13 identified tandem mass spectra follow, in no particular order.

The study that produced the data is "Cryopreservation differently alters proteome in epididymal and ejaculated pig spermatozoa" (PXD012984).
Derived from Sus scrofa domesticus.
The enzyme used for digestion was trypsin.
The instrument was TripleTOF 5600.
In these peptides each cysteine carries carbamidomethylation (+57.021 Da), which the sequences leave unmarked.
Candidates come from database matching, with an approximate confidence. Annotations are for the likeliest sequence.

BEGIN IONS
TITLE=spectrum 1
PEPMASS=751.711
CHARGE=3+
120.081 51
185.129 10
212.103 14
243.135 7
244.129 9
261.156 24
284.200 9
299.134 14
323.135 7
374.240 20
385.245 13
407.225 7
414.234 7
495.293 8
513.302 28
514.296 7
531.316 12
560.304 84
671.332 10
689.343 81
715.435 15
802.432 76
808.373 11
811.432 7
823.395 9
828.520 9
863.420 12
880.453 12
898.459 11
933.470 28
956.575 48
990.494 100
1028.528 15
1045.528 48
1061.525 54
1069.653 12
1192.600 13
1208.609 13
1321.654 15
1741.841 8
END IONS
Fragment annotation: 261.16 (y2), 374.24 (y3), 560.30 (y5), 689.34 (y6), 802.43 (y7), 933.47 (y8), 990.49 (y9), 1061.53 (y10), 1208.61 (y11), 185.13 (b2), 284.20 (b3), 385.25 (b4), 513.30 (b5), 811.43 (b8), 898.46 (b9), 1045.53 (b10), 1192.60 (b11), 244.13 (y2-NH3), 671.33 (y6-H2O), 495.29 (b5-H2O), 880.45 (b9-H2O), 212.10 (internal-PN), 243.14 (internal-LE), 299.13 (internal-PNS), 120.08 (imm. F)
Likeliest peptide: LAVTQPNSSFFAGMLEGELNK
Match confidence: secure, 99%
Formula: C100H157N25O32S; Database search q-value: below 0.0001; Measured neutral mass: 2252.111 Da; Residues the ladder does not order: L1-A2, P6-S8, G17-E18, N20-K21

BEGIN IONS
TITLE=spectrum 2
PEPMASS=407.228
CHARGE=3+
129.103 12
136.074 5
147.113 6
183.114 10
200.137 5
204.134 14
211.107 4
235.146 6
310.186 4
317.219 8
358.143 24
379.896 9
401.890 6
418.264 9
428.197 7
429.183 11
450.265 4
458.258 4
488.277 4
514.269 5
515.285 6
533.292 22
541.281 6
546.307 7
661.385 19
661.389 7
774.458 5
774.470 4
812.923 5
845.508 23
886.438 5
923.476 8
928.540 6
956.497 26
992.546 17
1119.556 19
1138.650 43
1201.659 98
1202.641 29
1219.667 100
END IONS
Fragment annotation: 147.11 (y1), 204.13 (y2), 317.22 (y3), 418.26 (y4), 533.29 (y5), 661.39 (y6), 774.47 (y7), 845.51 (y8), 992.55 (y9), 546.31 (y10²⁺), 129.10 (y1-H2O), 515.29 (y5-H2O), 928.54 (y9-CH4SO), 211.11 (b2-NH3), 358.14 (b3-NH3), 428.20 (b4-H2O), 429.18 (b4-NH3), 541.28 (b5-H2O), 886.44 (b8-NH3), 200.14 (a2), 1219.67 (prec), 458.26 (internal-LKDT)
Likeliest peptide: QVM[Oxidation]ALKDTIGK
Match confidence: secure, 99%
Formula: C52H94N14O17S; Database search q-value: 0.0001; Measured neutral mass: 1218.662 Da; Residues the ladder does not order: none

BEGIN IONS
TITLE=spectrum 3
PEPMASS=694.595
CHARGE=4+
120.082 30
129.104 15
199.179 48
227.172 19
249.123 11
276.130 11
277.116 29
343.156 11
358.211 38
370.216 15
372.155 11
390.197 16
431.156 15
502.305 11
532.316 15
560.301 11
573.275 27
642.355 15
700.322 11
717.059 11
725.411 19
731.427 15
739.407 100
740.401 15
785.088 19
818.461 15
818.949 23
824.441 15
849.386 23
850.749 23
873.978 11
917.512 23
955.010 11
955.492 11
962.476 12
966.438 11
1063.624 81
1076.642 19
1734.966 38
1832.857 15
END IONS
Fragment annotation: 358.21 (y3), 277.12 (b2), 390.20 (b3), 560.30 (b5), 849.39 (b7), 962.48 (b8), 129.10 (y1-H2O), 955.01 (y18-H2O²⁺), 955.49 (y18-NH3²⁺), 249.12 (a2), 532.32 (a5), 120.08 (imm. F)
Likeliest peptide: FELLGCELSGCAEPLGLKDNTIPNK
Match confidence: probable, 90%
Formula: C120H195N31O40S2; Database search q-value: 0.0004; Measured neutral mass: 2774.351 Da; Residues the ladder does not order: F1-E2, L4-G5, C6-E7, S9-I22, P23-K25

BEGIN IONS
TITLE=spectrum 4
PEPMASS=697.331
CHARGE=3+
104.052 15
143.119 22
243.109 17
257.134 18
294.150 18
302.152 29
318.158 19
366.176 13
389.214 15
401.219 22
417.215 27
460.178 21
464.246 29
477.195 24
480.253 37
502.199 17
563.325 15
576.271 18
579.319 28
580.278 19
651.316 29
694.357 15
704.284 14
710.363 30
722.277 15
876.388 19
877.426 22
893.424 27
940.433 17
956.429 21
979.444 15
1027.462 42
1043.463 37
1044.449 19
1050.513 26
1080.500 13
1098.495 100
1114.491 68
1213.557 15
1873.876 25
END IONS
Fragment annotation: 294.15 (y2), 480.25 (y4), 579.32 (y5), 710.36 (y6), 956.43 (y8), 1043.46 (y9), 1114.49 (y10), 1213.56 (y11), 302.15 (b3), 401.22 (b4), 877.43 (b8), 143.12 (a2), 417.22 (internal-MVSV), 104.05 (imm. M)
Likeliest peptide: GLMVYANQVASDMMVSVM[Oxidation]K
Match confidence: secure, 98%
Formula: C88H148N22O28S4; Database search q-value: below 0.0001; Measured neutral mass: 2088.971 Da; Residues the ladder does not order: G1-M3, Y5-Q8, D12-M13, S16-V17, M18-K19

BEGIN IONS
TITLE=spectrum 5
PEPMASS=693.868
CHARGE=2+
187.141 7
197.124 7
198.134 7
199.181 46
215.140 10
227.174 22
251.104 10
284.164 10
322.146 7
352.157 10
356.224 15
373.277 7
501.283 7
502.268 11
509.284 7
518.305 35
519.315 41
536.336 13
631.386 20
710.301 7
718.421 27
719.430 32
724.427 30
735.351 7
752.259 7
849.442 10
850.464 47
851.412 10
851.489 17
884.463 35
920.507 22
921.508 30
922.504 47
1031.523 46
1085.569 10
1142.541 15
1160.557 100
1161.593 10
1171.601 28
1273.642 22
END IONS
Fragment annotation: 373.28 (y3), 536.34 (y4), 724.43 (y6), 884.46 (y7), 1031.52 (y8), 1160.56 (y9), 1273.64 (y10), 227.17 (b2), 356.22 (b3), 851.41 (b7), 519.32 (y4-NH3), 1142.54 (y9-H2O), 199.18 (a2)
Likeliest peptide: ILEFCSTYLLK
Match confidence: secure, 99%
Formula: C65H103N13O18S; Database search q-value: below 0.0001; Measured neutral mass: 1385.721 Da; Residues the ladder does not order: S6-T7, L9-K11

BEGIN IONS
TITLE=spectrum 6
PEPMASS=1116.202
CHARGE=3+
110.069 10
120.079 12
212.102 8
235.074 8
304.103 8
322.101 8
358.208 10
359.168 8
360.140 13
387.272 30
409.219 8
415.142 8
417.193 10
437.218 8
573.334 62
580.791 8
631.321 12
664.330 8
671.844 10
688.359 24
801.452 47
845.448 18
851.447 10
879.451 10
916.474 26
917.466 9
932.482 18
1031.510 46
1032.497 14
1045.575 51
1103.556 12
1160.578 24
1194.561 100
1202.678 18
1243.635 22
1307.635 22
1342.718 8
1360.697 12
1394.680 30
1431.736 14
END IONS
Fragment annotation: 387.27 (y3), 573.33 (y5), 688.36 (y6), 801.45 (y7), 916.47 (y8), 1031.51 (y9), 1194.56 (y10), 1307.64 (y11), 1394.68 (y12), 360.14 (b3), 845.45 (b7), 932.48 (b8), 1045.58 (b9), 1160.58 (b10), 580.79 (b10²⁺), 631.32 (b11²⁺), 1360.70 (b12), 1431.74 (b13), 1243.64 (b11-H2O), 671.84 (b12-H2O²⁺), 235.07 (internal-SM[Oxidation]), 120.08 (imm. F)
Likeliest peptide: TEEKPIFSLDTVASAESM[Oxidation]SIYDDIDADVLR
Match confidence: secure, 99%
Formula: C144H228N34O55S; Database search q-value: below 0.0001; Measured neutral mass: 3345.584 Da; Residues the ladder does not order: T1-E3, K4-F7, S14-M18, A26-D27, V28-R30

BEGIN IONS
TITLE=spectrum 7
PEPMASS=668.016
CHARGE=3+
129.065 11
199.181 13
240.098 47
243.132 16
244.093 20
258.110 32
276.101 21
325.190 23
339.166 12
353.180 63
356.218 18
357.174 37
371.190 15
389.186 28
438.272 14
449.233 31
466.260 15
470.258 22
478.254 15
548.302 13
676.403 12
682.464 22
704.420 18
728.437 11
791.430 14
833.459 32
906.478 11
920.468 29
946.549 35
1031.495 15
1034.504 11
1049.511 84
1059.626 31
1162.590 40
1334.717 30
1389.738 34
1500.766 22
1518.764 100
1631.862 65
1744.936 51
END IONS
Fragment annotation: 449.23 (y4), 548.30 (y5), 676.40 (y6), 791.43 (y7), 920.47 (y8), 1049.51 (y9), 1162.59 (y10), 1389.74 (y12), 1518.76 (y13), 1631.86 (y14), 1744.94 (y15), 258.11 (b2), 371.19 (b3), 1031.50 (y9-H2O), 1500.77 (y13-H2O), 240.10 (b2-H2O), 353.18 (b3-H2O), 466.26 (b4-H2O), 243.13 (internal-IE), 244.09 (internal-EN), 339.17 (internal-IEN-H2O), 356.22 (internal-LIE), 357.17 (internal-IEN), 470.26 (internal-LIEN)
Likeliest peptide: EQLIENLIEEDKVSQSK
Match confidence: secure, 99%
Formula: C85H144N22O33; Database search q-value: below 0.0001; Measured neutral mass: 2001.026 Da; Residues the ladder does not order: E1-Q2, N6-L7, S14-K17

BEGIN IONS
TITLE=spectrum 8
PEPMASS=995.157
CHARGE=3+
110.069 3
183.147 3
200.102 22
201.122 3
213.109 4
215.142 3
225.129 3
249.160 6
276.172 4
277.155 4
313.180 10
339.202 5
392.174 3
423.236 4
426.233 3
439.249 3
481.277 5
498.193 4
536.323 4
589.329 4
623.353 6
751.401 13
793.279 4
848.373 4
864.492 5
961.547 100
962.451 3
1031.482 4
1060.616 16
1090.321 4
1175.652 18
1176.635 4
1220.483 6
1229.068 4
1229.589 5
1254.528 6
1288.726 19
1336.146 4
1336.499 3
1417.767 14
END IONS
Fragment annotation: 423.24 (y3), 536.32 (y4), 623.35 (y5), 751.40 (y6), 864.49 (y7), 961.55 (y8), 481.28 (y8²⁺), 1060.62 (y9), 1175.65 (y10), 1288.73 (y11), 1417.77 (y12), 1336.15 (y22²⁺), 200.10 (b2), 589.33 (b5), 848.37 (b14²⁺), 201.12 (internal-SI), 249.16 (internal-LY-CO), 277.16 (internal-LY), 339.20 (internal-PIQ), 426.23 (internal-PIQS)
Likeliest peptide: AQLYIDCEKMENAELDVPIQSIFTR
Match confidence: secure, 99%
Formula: C130H207N33O43S2; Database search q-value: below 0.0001; Measured neutral mass: 2982.449 Da; Residues the ladder does not order: A1-Q2, Y4-I5, D6-A13, F23-R25

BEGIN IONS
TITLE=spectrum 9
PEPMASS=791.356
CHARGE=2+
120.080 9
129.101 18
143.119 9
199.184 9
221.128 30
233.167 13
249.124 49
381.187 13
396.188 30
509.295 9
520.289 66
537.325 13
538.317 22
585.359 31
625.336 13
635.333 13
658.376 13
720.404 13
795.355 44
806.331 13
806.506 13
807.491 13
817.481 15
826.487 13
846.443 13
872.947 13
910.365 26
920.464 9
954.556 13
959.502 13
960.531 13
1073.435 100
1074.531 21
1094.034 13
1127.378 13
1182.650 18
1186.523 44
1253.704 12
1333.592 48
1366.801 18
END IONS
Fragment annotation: 520.29 (y4), 795.36 (y6), 910.37 (y7), 1073.44 (y8), 1186.52 (y9), 1333.59 (y10), 249.12 (b2), 396.19 (b3), 221.13 (a2), 120.08 (imm. F)
Likeliest peptide: TFFIYDCDPFTR
Match confidence: secure, 99%
Formula: C74H100N16O21S; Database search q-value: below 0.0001; Measured neutral mass: 1580.697 Da; Residues the ladder does not order: T1-F2, C7-D8, P9-R12

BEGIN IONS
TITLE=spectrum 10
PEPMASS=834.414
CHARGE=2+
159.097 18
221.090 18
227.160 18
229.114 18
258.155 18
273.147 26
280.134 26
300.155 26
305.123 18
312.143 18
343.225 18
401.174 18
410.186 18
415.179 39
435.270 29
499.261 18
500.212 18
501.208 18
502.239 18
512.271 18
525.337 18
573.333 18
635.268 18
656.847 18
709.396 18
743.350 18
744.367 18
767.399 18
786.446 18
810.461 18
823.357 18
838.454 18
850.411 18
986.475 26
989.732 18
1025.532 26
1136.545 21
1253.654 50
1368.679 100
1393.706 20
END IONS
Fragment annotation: 435.27 (y3), 810.46 (y6), 1025.53 (y8), 1253.65 (y10), 1368.68 (y11), 300.16 (b3), 415.18 (b4)
Likeliest peptide: DAIDVENTIFDFIR
Match confidence: probable, 90%
Formula: C75H114N18O25; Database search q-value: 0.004; Measured neutral mass: 1666.813 Da; Residues the ladder does not order: D1-I3, V5-E6, N7-T8, I9-D11, F12-R14

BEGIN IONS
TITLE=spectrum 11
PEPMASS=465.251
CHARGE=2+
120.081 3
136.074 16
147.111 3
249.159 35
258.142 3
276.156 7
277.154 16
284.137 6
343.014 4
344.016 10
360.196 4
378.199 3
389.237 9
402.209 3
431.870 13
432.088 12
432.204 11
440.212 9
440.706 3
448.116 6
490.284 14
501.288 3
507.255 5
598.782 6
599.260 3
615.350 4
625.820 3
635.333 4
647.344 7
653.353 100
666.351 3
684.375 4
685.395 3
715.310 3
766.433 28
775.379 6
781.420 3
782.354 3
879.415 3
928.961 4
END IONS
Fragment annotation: 147.11 (y1), 276.16 (y2), 389.24 (y3), 490.28 (y4), 653.35 (y5), 766.43 (y6), 277.15 (b2), 440.21 (b3), 258.14 (y2-H2O), 635.33 (y5-H2O), 249.16 (a2), 378.20 (internal-LYT), 136.07 (imm. Y)
Likeliest peptide: YLYTLEK
Match confidence: secure, 99%
Formula: C45H68N8O13; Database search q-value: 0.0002; Measured neutral mass: 928.487 Da; Residues the ladder does not order: none

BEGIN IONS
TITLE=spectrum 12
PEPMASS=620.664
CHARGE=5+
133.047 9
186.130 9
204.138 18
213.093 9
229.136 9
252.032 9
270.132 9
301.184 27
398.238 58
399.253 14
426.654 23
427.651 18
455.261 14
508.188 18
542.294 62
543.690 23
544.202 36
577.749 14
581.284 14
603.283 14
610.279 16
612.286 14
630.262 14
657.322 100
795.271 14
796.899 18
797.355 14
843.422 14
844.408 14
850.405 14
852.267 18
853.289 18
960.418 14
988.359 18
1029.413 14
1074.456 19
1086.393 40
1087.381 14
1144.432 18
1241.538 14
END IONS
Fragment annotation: 204.14 (y2), 301.18 (y3), 398.24 (y4), 455.26 (y5), 542.29 (y6), 657.32 (y7), 843.42 (y9), 795.27 (b6), 426.65 (b7²⁺), 508.19 (b8²⁺), 1086.39 (b9), 543.69 (b9²⁺)
Likeliest peptide: HCHCEAGYAPPDCRYPGNGGSVDSGPPGK
Match confidence: probable, 90%
Formula: C128H187N41O44S3; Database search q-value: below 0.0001; Measured neutral mass: 3098.284 Da; Residues the ladder does not order: H1-A6, P10-G20, S21-V22, G28-K29

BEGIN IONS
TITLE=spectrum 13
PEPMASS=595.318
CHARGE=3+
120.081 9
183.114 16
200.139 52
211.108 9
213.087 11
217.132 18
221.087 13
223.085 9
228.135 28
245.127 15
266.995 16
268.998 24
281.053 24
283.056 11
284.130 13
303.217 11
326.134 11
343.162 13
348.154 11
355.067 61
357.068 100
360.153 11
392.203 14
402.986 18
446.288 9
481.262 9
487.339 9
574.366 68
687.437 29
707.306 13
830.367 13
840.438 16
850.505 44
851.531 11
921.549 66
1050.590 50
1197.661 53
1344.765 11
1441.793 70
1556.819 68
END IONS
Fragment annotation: 303.22 (y2), 487.34 (y4), 574.37 (y5), 850.51 (y7), 921.55 (y8), 1050.59 (y9), 1197.66 (y10), 1441.79 (y12), 1556.82 (y13), 228.14 (b2), 343.16 (b3), 211.11 (b2-NH3), 326.13 (b3-NH3), 200.14 (a2), 213.09 (internal-DP), 217.13 (internal-PF-CO), 245.13 (internal-PF), 348.15 (internal-FEA), 360.15 (internal-DPF), 120.08 (imm. F)
Likeliest peptide: NLDPFFEAYISALRK
Match confidence: secure, 99%
Formula: C84H126N20O23; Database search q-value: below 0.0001; Measured neutral mass: 1782.932 Da; Residues the ladder does not order: N1-L2, P4-F5, Y9-I10, A12-L13, R14-K15